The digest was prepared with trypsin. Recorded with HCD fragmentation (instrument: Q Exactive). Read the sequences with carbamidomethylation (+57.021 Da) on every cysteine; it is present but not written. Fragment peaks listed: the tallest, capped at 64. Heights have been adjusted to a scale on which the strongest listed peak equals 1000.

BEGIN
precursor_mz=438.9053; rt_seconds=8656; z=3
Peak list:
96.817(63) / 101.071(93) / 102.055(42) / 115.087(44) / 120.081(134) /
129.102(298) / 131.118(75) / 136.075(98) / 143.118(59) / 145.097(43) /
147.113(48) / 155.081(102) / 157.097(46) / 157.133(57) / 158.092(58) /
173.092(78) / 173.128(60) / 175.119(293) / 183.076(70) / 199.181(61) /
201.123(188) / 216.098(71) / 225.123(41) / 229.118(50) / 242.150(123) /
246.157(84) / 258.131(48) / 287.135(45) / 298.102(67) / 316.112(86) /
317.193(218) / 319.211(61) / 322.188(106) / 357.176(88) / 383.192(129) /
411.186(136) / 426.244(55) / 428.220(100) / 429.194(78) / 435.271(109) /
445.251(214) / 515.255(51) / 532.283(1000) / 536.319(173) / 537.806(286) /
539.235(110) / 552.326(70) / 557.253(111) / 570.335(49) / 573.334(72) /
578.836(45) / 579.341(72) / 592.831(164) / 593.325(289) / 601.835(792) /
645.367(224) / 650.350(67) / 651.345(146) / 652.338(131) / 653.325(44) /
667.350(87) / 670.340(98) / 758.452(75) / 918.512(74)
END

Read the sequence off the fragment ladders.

The uncharged mass of the precursor at m/z 438.9053 (3+) is 1313.694 Da.

y series read C-terminus first; origin at water plus a proton (19.018):
y1 175.119: +156.101 = R
y2 246.157: +71.038 = A
y3 317.193: +71.036 = A
y4 445.251: +128.058 = Q
y5 532.283: +87.032 = S
y6 645.367: +113.084 = L/I
y7 758.452: +113.085 = L/I
Beyond the last y ion, up to the whole peptide (MH+): 556.25 = a gap, not read here

b ions read from the N-terminal end; the starting point is a proton (1.007):
b? 316.112: +315.105 = a gap that may be E + W (this step gives no order)
b? 429.194: +113.082 = L/I
b? 557.253: +128.059 = Q
b? 670.340: +113.087 = L/I

These singly charged ions give only part of the sequence: <gap 315.105>LQLLSQAAR. Read L as L or I.

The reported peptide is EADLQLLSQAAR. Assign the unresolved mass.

The gap of 315.105 is EAD, calculated 315.107.
Its calculated mass is 1313.694 Da, and the precursor gives 1313.694.

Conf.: confident
Ions assigned:
* 175.12 = y1
* 246.16 = y2
* 317.19 = y3
* 445.25 = y4
* 532.28 = y5
* 645.37 = y6
* 758.45 = y7
* 316.11 = b3
* 429.19 = b4
* 557.25 = b5
* 670.34 = b6
* 158.09 = y1-17
* 428.22 = y4-17
* 515.26 = y5-17
* 258.13 = y5-17^2+
* 183.08 = b2-18
* 298.10 = b3-18
* 411.19 = b4-18
* 102.06 = a1
* 173.09 = a2
* 173.13 = int(LS-28)
* 201.12 = int(LS)
* 216.10 = int(SQ)
* 229.12 = int(DL)
* 287.14 = int(SQA)
* 357.18 = int(DLQ)
* 101.07 = Imm-Q
Probably co-isolated: IQRPGLDTLFR, charge 3, m/z 439.25; its peaks: b2 242.15, y2 322.19, y3 435.27, y4 536.32, b5 552.33, y5 651.35